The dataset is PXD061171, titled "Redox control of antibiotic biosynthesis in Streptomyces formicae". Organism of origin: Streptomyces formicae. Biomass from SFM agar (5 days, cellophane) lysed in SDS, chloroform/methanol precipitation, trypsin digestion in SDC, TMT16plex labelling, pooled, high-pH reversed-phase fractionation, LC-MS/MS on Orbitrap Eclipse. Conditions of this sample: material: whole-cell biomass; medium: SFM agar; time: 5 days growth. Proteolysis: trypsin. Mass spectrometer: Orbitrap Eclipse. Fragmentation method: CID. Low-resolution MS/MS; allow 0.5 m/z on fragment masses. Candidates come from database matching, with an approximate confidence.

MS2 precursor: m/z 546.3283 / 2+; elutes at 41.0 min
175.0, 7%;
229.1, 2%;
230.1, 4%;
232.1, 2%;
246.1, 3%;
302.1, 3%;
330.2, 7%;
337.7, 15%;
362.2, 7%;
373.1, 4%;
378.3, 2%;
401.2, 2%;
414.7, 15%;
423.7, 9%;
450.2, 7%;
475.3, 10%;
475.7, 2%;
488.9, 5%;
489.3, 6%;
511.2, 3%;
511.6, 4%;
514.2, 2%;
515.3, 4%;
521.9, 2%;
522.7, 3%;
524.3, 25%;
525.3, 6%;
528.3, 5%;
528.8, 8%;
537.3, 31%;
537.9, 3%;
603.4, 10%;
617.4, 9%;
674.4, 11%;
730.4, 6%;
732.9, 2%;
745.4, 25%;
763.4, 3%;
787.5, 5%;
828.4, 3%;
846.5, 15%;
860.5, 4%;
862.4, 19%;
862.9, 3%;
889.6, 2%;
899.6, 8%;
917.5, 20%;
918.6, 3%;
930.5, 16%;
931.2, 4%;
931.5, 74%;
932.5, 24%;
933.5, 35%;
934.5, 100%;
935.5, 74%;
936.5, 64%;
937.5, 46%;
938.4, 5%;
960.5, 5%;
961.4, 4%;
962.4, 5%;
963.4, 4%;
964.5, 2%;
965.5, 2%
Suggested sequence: (+304.21)-GIQAATAR
Reliability: very high, 99%
Formula: C40[13C]7H83N13[15N]2O14 | Calculated mass: 1090.6419 Da | Share of listed intensity explained: 23% | Bond coverage: 7 of 7 | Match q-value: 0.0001 | Taxon: Streptomyces formicae | Precursor neutral mass: 1090.642 Da | Residues whose order the peaks leave open: none
Ions assigned:
- 175.0: y1
- 246.1: y2
- 489.3: y5
- 617.4: y6
- 730.4: y7
- 362.2: b1
- 475.3: b2
- 603.4: b3
- 674.4: b4
- 745.4: b5
- 846.5: b6
- 917.5: b7
- 229.1: y2-NH3
- 330.2: y3-NH3
- 401.2: y4-NH3
- 828.4: b6-H2O
- 899.6: b7-H2O
- 537.3: prec-H2O++
- 918.6: b7 isotope